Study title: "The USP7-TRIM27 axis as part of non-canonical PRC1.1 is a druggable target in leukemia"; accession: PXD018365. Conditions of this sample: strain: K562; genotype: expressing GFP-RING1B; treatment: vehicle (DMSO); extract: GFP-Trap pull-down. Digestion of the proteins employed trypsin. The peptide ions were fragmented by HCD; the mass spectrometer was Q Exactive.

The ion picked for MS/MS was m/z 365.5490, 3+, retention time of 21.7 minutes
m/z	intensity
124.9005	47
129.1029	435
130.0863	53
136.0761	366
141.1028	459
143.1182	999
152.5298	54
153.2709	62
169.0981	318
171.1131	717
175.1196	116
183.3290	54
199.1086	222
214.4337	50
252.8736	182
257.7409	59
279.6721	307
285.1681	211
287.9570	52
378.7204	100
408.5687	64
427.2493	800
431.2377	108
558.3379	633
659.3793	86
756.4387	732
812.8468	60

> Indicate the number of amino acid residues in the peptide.
11 residues in total.

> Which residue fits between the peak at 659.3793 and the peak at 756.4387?
Delta = 97.0594; match: proline (P) (residue mass 97.0528).

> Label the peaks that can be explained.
[(175.1196, "y1 +R"), (558.3379, "y5"), (279.6721, "y5^2+"), (659.3793, "y6 +T"), (756.4387, "y7 +P"), (378.7204, "y7^2+"), (427.2493, "y8^2+ +P"), (285.1681, "y8^3+"), (171.1131, "b2 +AV"), (143.1182, "a2"), (141.1028, "internal-AP-CO"), (169.0981, "internal-AP"), (199.1086, "internal-PT")]

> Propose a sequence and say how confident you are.
AVAPPTPASKR, confident, 99%